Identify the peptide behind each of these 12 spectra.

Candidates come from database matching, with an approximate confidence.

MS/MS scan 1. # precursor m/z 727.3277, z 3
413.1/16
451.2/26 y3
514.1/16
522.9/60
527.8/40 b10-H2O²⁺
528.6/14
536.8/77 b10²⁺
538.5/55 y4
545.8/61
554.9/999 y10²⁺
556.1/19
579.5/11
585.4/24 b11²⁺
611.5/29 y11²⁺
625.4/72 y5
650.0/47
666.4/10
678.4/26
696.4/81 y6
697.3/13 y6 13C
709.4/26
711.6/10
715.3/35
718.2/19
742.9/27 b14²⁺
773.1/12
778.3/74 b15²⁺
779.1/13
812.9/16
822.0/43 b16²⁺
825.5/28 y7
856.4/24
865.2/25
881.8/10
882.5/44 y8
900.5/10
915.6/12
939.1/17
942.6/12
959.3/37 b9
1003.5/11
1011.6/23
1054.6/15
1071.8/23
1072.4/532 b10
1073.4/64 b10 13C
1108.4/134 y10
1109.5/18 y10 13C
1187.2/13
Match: TGGFSWHDAIPEGEASSFER
Estimated confidence: 0.99
Also possible: none

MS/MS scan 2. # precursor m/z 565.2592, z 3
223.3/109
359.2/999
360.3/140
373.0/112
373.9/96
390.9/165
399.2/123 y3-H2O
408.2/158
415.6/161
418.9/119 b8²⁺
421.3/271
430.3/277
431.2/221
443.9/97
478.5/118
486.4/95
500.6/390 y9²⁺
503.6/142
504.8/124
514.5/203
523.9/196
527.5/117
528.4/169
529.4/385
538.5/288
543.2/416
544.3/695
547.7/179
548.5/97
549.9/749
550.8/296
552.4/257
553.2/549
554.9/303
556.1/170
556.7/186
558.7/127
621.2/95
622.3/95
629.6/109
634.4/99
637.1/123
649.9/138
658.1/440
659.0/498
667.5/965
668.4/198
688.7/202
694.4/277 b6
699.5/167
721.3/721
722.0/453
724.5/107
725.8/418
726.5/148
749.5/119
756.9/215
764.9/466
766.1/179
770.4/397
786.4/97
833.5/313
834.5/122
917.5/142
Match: WMGVGYAANDDPEIR
Estimated confidence: 0.90
Also possible: none

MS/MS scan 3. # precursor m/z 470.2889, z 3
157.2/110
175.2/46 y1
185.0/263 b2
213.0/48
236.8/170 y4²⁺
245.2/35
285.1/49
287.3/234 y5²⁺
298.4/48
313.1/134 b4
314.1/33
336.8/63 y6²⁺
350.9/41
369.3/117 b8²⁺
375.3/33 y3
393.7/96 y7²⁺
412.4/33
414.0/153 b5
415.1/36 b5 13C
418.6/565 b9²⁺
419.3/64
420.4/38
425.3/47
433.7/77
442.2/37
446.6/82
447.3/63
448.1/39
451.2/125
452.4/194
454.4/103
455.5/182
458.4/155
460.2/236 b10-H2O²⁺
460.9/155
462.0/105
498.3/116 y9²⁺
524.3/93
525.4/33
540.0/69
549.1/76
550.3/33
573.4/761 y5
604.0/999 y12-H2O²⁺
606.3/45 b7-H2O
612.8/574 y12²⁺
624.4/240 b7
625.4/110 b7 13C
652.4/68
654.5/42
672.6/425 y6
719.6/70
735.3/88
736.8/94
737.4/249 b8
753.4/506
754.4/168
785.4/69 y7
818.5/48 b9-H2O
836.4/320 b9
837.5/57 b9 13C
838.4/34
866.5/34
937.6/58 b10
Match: ALGATPILVTPLSR
Estimated confidence: 0.99
Also possible: none

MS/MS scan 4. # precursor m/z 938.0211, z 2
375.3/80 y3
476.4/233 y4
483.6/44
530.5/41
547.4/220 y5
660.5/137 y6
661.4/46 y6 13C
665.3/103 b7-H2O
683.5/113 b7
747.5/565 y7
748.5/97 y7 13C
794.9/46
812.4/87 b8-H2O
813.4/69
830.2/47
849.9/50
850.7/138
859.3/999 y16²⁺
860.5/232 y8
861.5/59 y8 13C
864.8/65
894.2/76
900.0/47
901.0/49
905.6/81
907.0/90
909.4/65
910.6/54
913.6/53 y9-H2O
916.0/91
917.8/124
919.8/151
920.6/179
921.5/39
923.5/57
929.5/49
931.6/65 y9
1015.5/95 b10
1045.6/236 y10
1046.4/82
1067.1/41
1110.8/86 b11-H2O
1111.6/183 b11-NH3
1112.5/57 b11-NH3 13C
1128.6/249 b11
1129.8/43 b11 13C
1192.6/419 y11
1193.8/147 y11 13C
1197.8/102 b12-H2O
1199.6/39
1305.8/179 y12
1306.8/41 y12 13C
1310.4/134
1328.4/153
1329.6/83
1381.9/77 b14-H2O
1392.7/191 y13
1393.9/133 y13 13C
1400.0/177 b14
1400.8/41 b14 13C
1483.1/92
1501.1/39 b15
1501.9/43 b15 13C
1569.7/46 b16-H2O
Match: ASPNLSLFNAISLATSIR
Estimated confidence: 0.99
Also possible: none

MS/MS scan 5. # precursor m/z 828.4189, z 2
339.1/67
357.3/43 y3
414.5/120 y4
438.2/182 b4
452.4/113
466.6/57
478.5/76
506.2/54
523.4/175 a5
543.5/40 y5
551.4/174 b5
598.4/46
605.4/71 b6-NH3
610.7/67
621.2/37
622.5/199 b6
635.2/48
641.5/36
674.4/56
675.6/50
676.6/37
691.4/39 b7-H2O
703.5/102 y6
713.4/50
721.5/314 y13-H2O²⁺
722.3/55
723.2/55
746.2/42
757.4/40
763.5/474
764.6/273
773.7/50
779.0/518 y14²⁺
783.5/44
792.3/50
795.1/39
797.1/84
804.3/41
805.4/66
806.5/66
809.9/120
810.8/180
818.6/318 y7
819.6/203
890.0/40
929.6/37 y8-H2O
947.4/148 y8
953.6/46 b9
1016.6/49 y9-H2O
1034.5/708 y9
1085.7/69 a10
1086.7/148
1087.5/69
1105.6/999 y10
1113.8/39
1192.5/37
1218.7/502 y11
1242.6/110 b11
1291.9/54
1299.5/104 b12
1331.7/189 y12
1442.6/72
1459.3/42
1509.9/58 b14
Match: VPQILASEDC[Carbamidomethyl]EGPLK
Estimated confidence: 0.99
Also possible: none

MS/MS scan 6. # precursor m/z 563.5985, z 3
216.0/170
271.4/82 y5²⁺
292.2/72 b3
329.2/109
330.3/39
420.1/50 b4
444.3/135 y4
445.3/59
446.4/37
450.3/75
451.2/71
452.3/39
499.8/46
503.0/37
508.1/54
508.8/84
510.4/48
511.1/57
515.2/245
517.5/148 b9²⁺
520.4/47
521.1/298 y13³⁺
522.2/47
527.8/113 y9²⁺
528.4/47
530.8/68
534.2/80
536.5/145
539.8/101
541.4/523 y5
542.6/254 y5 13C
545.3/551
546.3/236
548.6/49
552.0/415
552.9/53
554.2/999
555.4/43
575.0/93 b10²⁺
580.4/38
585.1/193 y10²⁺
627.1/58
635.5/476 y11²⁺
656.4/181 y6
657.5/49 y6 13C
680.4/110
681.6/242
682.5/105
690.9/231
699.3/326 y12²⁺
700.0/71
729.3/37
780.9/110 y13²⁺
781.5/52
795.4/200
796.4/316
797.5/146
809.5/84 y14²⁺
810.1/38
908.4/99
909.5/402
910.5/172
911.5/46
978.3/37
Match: AGYQTNHNM[Oxidation]DPAVVR
Estimated confidence: 0.99
Also possible: none

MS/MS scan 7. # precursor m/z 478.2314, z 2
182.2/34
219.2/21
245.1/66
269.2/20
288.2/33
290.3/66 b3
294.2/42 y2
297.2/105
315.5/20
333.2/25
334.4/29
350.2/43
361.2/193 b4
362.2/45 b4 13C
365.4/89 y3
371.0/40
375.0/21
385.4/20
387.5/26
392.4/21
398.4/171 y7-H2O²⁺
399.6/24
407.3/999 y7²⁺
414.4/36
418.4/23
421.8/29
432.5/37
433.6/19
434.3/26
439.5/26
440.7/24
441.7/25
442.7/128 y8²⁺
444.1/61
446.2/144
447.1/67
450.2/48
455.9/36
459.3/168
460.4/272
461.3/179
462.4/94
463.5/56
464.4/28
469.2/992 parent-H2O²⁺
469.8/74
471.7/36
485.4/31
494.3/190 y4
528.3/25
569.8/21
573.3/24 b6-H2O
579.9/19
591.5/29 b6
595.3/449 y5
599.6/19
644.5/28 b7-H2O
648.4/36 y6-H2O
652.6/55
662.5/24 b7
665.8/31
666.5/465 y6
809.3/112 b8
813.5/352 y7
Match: AAFATEAM[Oxidation]K
Estimated confidence: 0.99
Also possible: none

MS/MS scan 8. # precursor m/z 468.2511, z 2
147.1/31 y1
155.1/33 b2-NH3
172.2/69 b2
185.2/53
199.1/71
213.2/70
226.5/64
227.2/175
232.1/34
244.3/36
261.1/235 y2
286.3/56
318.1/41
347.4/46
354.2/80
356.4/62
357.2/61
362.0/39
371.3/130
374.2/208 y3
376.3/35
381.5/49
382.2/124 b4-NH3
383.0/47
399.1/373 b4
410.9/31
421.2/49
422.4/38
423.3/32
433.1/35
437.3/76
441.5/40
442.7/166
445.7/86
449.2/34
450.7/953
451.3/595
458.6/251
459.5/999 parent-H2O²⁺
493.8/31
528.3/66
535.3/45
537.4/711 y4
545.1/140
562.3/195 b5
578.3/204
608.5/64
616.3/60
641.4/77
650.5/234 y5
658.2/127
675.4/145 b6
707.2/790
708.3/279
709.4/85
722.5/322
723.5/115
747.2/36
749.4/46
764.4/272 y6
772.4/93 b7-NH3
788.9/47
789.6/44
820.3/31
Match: GNNLYLNK
Estimated confidence: 0.99
Also possible: none

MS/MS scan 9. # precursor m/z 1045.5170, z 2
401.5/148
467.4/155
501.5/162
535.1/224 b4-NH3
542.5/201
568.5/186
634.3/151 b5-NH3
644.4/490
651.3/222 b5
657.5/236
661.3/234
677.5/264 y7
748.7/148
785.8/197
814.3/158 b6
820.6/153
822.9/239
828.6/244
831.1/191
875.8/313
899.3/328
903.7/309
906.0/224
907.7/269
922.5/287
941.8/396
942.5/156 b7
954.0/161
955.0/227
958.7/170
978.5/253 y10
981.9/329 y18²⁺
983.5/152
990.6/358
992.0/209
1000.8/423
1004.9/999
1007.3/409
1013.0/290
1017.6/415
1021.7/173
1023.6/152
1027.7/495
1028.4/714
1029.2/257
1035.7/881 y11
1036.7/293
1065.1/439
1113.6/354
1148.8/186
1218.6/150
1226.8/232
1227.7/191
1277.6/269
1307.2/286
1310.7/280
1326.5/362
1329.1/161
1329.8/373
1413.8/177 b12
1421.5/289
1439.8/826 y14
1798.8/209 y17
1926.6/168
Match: QYM[Oxidation]LVYQLGTEAFTGGPAK
Estimated confidence: 0.99
Also possible: none

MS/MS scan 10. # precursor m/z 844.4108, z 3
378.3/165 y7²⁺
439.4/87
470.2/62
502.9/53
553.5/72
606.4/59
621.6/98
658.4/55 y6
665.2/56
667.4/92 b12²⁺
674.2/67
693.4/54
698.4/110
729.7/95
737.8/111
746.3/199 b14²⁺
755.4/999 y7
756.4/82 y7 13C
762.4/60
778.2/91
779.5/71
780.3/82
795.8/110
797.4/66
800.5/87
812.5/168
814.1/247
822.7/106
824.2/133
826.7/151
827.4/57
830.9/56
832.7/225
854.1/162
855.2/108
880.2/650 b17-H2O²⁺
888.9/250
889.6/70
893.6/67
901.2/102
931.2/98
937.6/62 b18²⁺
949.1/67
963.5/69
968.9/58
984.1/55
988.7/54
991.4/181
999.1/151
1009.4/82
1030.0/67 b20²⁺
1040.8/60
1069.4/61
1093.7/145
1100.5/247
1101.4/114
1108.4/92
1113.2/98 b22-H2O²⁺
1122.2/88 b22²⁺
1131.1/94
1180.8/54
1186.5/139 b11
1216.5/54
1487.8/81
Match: AHESLAEGYLDFGTGEVPNAAINR
Estimated confidence: 0.90
Also possible: none

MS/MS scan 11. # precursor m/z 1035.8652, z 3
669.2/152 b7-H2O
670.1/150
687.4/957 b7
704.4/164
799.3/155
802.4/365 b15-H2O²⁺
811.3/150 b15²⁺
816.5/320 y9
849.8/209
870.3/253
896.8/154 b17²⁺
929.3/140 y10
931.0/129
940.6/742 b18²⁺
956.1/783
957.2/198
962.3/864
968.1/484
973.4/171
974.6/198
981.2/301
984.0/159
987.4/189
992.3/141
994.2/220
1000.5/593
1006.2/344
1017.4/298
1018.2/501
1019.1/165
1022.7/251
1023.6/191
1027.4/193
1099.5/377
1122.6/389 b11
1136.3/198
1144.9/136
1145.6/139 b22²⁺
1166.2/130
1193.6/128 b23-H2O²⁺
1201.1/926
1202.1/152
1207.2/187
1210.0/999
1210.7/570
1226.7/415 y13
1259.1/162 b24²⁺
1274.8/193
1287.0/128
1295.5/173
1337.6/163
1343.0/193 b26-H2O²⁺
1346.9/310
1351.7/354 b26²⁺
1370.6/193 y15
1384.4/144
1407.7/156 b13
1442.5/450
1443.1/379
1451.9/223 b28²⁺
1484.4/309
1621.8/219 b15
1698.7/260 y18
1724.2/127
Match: ADQVGSEPPIQWVTLNGSPVTLNLGQTVGGA
Estimated confidence: 0.90
Also possible: none

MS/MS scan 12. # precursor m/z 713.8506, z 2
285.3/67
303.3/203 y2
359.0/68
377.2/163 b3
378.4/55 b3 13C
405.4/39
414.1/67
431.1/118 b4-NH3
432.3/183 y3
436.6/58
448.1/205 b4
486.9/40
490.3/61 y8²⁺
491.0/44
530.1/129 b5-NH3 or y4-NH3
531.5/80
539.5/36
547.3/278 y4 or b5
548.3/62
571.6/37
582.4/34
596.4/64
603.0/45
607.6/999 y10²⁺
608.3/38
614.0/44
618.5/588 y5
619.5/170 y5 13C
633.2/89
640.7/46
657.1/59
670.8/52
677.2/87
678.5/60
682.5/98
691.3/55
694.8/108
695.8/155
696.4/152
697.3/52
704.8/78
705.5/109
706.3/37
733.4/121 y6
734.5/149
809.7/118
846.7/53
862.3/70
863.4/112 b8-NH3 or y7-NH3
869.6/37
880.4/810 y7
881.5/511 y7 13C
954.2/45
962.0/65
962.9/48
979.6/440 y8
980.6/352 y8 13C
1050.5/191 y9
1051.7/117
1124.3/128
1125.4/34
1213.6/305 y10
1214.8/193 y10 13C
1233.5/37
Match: NVYAVFDADEKR
Estimated confidence: 0.99
Also possible: none

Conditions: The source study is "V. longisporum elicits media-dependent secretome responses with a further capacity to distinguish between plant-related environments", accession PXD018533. The sample material stems from Verticillium longisporum. Sample conditions: strain: Vl43; material: culture supernatant (exoproteome); medium: simulated xylem medium; time: 4 days in test medium after 4 days pre-culture. The protease used was trypsin. Which instrument and fragmentation? LTQ Orbitrap Velos and CID. The fragment scans are low resolution (about ±0.5 m/z).